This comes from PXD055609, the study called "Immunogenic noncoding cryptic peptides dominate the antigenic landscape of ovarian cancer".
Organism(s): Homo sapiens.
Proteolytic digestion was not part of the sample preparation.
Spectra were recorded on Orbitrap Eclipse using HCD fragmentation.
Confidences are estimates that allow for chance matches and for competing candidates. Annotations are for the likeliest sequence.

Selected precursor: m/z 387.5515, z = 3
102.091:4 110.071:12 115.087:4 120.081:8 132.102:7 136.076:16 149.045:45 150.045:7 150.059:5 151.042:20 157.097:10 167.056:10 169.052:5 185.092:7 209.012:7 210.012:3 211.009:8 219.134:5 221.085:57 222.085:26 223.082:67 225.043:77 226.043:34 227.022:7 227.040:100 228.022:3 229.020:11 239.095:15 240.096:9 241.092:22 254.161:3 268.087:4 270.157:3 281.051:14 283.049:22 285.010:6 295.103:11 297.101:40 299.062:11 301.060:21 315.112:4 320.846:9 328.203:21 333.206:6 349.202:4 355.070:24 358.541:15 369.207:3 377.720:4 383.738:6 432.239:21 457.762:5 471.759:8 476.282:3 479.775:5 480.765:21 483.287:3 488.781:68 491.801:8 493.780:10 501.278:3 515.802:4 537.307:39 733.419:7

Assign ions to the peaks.
132.102: y1 +L
219.134: y2 +S
476.282: y4 +RT
733.419: y7 +GSL
488.781: y9++ +SR
537.307: y10++ +P
358.541: y10+++
185.092: b2 +SP
471.759: b9++
479.775: y9-H2O++
157.097: a2

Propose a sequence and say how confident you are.
SPSRGSLRTSL 99%